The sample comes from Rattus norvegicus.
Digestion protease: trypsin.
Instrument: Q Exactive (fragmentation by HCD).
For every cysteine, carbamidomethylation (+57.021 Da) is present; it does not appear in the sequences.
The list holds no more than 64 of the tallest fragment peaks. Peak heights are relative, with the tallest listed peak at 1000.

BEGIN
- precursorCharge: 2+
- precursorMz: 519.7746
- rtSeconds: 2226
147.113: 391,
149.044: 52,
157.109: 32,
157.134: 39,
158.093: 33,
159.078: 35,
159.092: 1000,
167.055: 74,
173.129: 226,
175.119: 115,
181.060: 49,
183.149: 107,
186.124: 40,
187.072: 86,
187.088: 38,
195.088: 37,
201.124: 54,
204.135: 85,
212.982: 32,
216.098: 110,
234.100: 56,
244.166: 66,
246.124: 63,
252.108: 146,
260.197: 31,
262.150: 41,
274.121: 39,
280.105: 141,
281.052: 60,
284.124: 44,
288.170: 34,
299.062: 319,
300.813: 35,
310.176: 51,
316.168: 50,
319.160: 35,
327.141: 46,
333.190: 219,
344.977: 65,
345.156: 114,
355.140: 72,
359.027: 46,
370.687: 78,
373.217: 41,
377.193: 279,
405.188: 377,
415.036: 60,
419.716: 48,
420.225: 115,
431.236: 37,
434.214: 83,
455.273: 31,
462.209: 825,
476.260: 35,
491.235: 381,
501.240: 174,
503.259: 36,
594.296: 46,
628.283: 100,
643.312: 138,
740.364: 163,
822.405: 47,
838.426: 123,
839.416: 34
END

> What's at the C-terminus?
K = lysine.

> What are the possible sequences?
SIPIHSCPK
Match probability: 95%
Other candidates: none in contention

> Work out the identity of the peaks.
147.113 = y(1), 244.166 = y(2), 491.235 = y(4), 628.283 = y(5), 838.426 = y(7), 419.716 = y(7)++, 476.260 = y(8)++, 201.124 = b(2), 173.129 = a(2)